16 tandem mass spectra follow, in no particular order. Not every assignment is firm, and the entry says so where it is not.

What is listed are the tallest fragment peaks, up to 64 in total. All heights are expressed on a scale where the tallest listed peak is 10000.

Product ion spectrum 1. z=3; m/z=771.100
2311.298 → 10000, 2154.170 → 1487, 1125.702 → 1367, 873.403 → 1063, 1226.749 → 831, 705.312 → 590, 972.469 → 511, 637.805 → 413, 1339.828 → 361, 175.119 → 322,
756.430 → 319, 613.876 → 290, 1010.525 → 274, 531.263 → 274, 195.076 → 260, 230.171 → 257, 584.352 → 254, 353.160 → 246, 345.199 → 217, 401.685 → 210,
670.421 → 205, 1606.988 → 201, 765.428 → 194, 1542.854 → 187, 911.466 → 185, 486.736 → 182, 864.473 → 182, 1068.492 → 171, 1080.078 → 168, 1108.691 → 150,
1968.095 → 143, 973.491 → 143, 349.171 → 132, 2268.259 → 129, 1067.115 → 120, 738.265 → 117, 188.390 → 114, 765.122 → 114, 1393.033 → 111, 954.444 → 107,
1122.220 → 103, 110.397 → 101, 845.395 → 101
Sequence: [TMT6plex]-DGEC[Propionamide]PAVITPSK[TMT6plex]PLAQR - confident, 99%
Intensity explained: 75%
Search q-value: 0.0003
Precursor neutral mass: 2310.278 Da
Peak identities: y1 (175.119), cleaved tag (230.171), b1 (345.199), b3 (531.263), y5 (584.352), y9(2+) (613.876), y10(2+) (670.421), b4 (705.312), precursor-NH3(3+) (765.428), b12(2+) (864.473), b6 (873.403), b7-H2O (954.444), b7 (972.469), y8 (1125.702), y9 (1226.749), y10 (1339.828), y13 (1606.988), precursor (2311.298)

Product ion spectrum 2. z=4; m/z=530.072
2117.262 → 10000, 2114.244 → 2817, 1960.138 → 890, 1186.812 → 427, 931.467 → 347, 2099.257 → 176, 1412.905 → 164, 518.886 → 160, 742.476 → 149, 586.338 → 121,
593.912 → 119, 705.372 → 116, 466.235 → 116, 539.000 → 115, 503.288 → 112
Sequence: [TMT6plex]-K[TMT6plex]K[TMT6plex]IEPEAMLQSR - fairly confident, 90%
Intensity explained: 74%
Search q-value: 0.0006
Precursor neutral mass: 2116.259 Da
Peak identities: y8(2+) (466.235), y4 (503.288), b8(3+) (539.000), b4(2+) (593.912), y6 (705.372), b7(2+) (742.476), y8 (931.467), b4 (1186.812), b6 (1412.905), precursor (2117.262)

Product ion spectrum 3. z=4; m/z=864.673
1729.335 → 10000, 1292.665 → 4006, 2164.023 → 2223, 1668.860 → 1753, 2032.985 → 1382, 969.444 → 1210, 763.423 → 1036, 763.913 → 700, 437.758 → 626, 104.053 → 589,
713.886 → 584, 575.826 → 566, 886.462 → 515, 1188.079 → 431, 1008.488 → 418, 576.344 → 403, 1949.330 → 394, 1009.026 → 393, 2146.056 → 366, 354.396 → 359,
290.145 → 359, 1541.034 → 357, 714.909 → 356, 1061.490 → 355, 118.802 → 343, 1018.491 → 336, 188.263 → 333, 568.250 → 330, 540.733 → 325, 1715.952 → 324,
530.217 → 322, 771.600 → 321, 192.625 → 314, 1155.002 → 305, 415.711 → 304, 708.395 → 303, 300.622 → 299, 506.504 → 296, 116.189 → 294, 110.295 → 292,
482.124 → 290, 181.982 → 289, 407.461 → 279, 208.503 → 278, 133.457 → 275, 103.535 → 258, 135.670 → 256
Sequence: [TMT6plex]-DGK[TMT6plex]DYIFEVMDC[Propionamide]SMPLIGEHQVEDR - fairly confident, 90%
Intensity explained: 37%
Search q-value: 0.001
Precursor neutral mass: 3454.663 Da
Peak identities: Imm-M (104.053), y2 (290.145), b4(2+) (437.758), b6(2+) (575.826), b8(2+) (713.886), b9(2+) (763.423), b11(2+) (886.462), y8 (969.444), b13-NH3(2+) (1008.488), y11 (1292.665), b13 (2032.985), b14 (2164.023)

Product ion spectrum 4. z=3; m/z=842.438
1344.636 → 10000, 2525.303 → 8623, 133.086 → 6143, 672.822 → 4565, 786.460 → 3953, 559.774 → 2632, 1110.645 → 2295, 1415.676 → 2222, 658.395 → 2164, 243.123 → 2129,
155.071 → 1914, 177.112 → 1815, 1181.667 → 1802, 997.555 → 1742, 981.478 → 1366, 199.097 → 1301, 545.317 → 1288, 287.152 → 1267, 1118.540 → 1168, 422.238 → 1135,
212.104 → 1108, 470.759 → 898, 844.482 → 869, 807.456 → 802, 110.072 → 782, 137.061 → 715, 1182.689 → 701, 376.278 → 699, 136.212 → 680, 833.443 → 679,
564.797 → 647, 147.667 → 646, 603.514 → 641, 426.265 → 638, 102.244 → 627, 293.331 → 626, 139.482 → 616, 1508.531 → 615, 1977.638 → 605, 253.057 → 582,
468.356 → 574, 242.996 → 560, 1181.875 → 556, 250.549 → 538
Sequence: [TMT6plex]-DISLQGPGLAPEHC[Propionamide]YIENLR - fairly confident, 90%
Intensity explained: 60%
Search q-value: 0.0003
Precursor neutral mass: 2524.292 Da
Peak identities: Imm-H (110.072), internal-GPG (212.104), b3 (545.317), y8(2+) (559.774), b4 (658.395), y10(2+) (672.822), b5 (786.460), y7 (981.478), b8 (997.555), b9 (1110.645), y8 (1118.540), b10 (1181.667), y10 (1344.636), y11 (1415.676), precursor (2525.303)

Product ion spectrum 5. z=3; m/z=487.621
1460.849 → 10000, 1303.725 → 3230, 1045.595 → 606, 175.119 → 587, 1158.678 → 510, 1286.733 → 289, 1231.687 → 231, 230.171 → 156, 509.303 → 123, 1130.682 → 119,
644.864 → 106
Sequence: [TMT6plex]-EK[TMT6plex]EEAIQR - fairly confident, 90%
Intensity explained: 77%
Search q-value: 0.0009
Precursor neutral mass: 1459.841 Da
Peak identities: y1 (175.119), cleaved tag (230.171), b5 (1045.595), a6 (1130.682), b6 (1158.678), b7 (1286.733), precursor (1460.849)

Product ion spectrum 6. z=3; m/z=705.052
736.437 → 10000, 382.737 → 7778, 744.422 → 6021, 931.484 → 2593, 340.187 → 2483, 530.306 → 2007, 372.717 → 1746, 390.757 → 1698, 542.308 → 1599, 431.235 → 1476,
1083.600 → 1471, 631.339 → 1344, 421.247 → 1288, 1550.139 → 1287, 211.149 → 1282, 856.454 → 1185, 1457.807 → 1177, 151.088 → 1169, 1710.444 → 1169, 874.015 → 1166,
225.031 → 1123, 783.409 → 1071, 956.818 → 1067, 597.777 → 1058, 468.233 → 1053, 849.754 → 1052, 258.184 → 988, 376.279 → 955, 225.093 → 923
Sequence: [TMT6plex]-HTYLPLEVC[Propionamide]NIVAGQR - fairly confident, 90%
Intensity explained: 39%
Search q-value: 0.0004
Precursor neutral mass: 2112.134 Da
Peak identities: internal-PLE (340.187), b4(2+) (372.717), b5(2+) (421.247), y4 (431.235), y5 (530.306), b7(2+) (542.308), b3 (631.339), b4 (744.422), b11-H2O(2+) (783.409), y8 (931.484), b7 (1083.600)

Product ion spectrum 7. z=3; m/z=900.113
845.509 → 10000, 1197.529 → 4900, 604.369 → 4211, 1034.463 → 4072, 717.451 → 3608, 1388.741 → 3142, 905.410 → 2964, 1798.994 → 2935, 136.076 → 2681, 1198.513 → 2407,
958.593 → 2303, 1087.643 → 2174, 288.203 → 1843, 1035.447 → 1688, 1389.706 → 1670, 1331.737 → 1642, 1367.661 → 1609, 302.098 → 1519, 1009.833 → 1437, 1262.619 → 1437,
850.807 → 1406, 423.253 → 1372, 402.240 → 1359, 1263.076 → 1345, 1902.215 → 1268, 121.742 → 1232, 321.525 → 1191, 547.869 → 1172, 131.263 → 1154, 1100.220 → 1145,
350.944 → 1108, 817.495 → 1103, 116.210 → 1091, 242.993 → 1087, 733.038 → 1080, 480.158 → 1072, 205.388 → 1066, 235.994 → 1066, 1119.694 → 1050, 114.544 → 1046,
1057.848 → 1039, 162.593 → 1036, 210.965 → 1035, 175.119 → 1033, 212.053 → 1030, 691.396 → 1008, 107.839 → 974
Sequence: [TMT6plex]-IFNIQLEDEGLYEC[Propionamide]EAENIR - confident, 99%
Intensity explained: 52%
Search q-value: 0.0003
Precursor neutral mass: 2697.317 Da
Peak identities: Imm-Y (136.076), y1 (175.119), y2 (288.203), internal-DEG (302.098), y3 (402.240), b3 (604.369), b4 (717.451), b5 (845.509), y7 (905.410), b6 (958.593), y8 (1034.463), b7 (1087.643), y9 (1197.529), b10 (1388.741)

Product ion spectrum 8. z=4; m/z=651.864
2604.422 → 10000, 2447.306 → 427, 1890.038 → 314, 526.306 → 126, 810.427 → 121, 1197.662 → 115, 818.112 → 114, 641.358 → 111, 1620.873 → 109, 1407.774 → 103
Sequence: [TMT6plex]-VAGMLQRPDQLDK[TMT6plex]VEQYR - tentative, 60%
Precursor neutral mass: 2603.427 Da
Peak identities: y6(2+) (526.306), y11(2+) (810.427), b9 (1197.662), y9 (1407.774), precursor (2604.422)

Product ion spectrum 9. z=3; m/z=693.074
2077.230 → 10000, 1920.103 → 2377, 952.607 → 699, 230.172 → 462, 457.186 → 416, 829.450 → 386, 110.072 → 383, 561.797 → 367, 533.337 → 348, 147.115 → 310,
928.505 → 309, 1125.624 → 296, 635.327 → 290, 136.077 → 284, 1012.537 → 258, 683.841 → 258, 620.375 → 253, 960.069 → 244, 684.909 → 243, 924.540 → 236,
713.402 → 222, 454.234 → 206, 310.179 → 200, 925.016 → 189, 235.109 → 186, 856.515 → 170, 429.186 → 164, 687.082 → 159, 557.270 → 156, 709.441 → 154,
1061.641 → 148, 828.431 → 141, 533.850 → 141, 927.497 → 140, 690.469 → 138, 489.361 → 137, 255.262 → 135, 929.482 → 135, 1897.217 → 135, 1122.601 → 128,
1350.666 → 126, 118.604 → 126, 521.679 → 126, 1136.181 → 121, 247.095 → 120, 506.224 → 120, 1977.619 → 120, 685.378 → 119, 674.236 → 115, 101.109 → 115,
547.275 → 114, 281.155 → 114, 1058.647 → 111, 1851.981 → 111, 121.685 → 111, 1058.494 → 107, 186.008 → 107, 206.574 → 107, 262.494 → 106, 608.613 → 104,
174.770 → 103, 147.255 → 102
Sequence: [TMT6plex]-HLK[TMT6plex]DIC[Propionamide]EGYLK[TMT6plex] - fairly confident, 90%
Intensity explained: 15%
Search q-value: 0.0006
Precursor neutral mass: 2076.200 Da
Peak identities: Imm-H (110.072), Imm-Y (136.077), cleaved tag (230.172), y2 (489.361), b5(2+) (533.337), b6(2+) (620.375), precursor-H2O(3+) (687.082), y4 (709.441), b8(2+) (713.402), b4 (952.607), y6 (1012.537), y7 (1125.624)

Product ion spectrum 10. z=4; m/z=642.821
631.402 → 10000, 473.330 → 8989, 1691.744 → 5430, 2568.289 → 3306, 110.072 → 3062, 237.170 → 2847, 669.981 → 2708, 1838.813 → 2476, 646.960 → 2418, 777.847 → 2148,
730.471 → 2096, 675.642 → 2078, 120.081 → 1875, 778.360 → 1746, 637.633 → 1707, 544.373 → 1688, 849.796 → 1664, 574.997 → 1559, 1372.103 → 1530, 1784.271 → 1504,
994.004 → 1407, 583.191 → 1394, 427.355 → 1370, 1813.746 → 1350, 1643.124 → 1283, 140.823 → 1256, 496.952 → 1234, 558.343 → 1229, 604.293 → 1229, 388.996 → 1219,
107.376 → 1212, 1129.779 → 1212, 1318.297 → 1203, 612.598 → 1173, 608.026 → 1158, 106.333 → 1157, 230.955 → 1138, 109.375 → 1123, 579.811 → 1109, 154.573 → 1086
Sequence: [TMT6plex]-AEDSGEYHC[Propionamide]VYHFVSAPK[TMT6plex] - fairly confident, 90%
Intensity explained: 54%
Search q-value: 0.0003
Precursor neutral mass: 2567.255 Da
Peak identities: Imm-H (110.072), Imm-F (120.081), y2(2+) (237.170), y2 (473.330), y3 (544.373), y4 (631.402), b15(3+) (675.642), y5 (730.471), b11(2+) (777.847), b12 (1691.744), b13 (1838.813), precursor (2568.289)

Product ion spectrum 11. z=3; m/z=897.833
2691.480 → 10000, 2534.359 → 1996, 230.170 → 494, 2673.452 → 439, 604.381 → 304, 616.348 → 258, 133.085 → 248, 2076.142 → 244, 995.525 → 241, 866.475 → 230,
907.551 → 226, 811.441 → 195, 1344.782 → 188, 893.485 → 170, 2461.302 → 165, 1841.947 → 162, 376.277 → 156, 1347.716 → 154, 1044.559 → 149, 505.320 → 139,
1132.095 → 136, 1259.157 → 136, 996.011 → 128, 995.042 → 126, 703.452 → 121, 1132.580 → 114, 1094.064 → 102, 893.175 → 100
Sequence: [TMT6plex]-SLADIEK[TMT6plex]EYNYGFVVEK[TMT6plex] - fairly confident, 90%
Intensity explained: 75%
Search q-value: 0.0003
Precursor neutral mass: 2690.477 Da
Peak identities: cleaved tag (230.170), y1 (376.277), y2 (505.320), y3 (604.381), b4 (616.348), y4 (703.452), b10(2+) (811.441), y6 (907.551), b13(2+) (995.042), b14(2+) (1044.559), b8 (1344.782), y9 (1347.716), b12 (1841.947), y13 (2076.142), precursor (2691.480)

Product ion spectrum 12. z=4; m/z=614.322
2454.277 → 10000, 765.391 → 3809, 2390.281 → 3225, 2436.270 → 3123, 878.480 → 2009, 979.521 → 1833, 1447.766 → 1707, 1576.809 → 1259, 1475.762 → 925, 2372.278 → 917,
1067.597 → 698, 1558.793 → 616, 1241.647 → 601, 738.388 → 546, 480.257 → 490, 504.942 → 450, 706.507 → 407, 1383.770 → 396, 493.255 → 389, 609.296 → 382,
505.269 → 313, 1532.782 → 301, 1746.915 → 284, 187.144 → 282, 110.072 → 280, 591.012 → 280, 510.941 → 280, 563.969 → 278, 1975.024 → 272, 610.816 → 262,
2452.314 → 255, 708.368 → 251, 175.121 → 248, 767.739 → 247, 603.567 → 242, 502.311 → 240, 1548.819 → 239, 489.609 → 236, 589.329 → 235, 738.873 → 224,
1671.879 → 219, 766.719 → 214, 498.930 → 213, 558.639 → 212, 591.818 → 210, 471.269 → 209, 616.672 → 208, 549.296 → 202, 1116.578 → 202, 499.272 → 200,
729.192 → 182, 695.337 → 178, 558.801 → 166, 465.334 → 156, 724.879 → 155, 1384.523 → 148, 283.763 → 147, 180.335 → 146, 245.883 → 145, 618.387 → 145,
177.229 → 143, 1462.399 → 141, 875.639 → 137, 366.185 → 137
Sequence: [TMT6plex]-K[TMT6plex]FM[Oxidation]ADC[Propionamide]PHTIGVEFGTR - confident, 99%
Intensity explained: 64%
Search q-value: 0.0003
Precursor neutral mass: 2453.259 Da
Peak identities: Imm-H (110.072), y1 (175.121), y4 (480.257), y10(2+) (558.801), b10(3+) (563.969), y5 (609.296), a2 (706.507), y6 (708.368), b8(2+) (738.388), y7 (765.391), y8 (878.480), y9 (979.521), b5 (1067.597), y10 (1116.578), b6 (1241.647), a8 (1447.766), b8 (1475.762), a9 (1548.819), b9-H2O (1558.793), b9 (1576.809), b10-H2O (1671.879), b11 (1746.915), b13 (1975.024), precursor (2454.277)

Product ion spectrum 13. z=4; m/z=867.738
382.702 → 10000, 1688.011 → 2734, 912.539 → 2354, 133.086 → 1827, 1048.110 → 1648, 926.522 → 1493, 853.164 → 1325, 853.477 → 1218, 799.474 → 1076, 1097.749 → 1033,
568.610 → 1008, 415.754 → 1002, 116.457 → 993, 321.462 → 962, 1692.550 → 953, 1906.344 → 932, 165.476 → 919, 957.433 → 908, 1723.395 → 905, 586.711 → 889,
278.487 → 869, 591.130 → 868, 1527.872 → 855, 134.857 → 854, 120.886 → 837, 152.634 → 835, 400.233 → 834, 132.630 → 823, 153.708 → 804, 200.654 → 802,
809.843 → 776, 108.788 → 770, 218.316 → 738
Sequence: [TMT6plex]-VPLMELPTYTGSVYPTVK[TMT6plex]PYHYPK[TMT6plex] - tentative, 60%
Precursor neutral mass: 3466.923 Da
Peak identities: b5 (799.474), b6 (912.539), y10 (1688.011)

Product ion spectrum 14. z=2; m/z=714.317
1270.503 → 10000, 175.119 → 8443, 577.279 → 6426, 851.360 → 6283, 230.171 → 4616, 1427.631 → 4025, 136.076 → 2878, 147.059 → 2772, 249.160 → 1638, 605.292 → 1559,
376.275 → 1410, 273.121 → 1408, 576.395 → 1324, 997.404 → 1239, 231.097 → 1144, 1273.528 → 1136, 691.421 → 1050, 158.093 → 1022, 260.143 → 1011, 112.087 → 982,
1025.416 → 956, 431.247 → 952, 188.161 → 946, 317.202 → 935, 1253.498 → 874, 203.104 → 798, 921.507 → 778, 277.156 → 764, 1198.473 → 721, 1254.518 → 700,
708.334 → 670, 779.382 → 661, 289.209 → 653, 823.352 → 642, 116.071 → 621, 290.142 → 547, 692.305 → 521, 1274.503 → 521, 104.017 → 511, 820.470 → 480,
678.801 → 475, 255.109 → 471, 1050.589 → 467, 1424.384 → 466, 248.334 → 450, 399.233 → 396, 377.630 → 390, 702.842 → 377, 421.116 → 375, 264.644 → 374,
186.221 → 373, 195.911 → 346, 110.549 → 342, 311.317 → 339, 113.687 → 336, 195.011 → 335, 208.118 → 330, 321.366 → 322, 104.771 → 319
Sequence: [TMT6plex]-SNC[Propionamide]MDC[Propionamide]LDR - confident, 99%
Intensity explained: 51%
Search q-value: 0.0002
Precursor neutral mass: 1426.619 Da
Peak identities: Imm-R-NH3 (112.087), y1-NH3 (158.093), y1 (175.119), cleaved tag (230.171), y2-NH3 (273.121), a1 (289.209), y2 (290.142), b1 (317.202), b2 (431.247), y4 (577.279), b3 (605.292), y5 (692.305), y6 (823.352), b5 (851.360), y7 (997.404), b6 (1025.416), b8 (1253.498), precursor (1427.631)

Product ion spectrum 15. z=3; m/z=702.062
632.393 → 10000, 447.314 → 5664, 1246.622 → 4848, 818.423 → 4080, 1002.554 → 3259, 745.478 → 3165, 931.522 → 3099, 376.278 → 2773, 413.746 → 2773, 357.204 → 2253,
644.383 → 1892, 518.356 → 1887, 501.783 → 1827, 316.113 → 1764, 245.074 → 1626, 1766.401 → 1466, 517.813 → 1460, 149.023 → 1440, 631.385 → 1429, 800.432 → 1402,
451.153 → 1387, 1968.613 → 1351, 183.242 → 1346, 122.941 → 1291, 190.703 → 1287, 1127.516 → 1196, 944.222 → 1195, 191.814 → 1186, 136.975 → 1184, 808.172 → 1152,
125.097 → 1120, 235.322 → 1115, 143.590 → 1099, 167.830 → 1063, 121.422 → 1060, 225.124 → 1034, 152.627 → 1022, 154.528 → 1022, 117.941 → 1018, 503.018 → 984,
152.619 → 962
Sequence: [TMT6plex]-TIAEC[Propionamide]LADELINAAK[TMT6plex] - confident, 99%
Intensity explained: 52%
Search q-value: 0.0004
Precursor neutral mass: 2103.164 Da
Peak identities: internal-ADE (316.113), y1 (376.278), y2 (447.314), y3 (518.356), y4 (632.393), b4 (644.383), y5 (745.478), b5 (818.423), b6 (931.522), b7 (1002.554), b9 (1246.622)

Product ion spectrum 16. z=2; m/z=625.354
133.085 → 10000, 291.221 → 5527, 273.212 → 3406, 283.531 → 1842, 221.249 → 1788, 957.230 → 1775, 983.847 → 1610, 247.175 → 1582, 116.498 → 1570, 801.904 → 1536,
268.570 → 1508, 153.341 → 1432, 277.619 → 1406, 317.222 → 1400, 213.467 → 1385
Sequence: no reliable match
Precursor neutral mass: 1248.693 Da

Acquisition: The material is from Mus musculus. The protein sample was treated with trypsin for digestion. Mass spectrometer: LTQ Orbitrap Velos. Processing: isotope clusters collapsed and converted to charge 1; other peaks left as measured.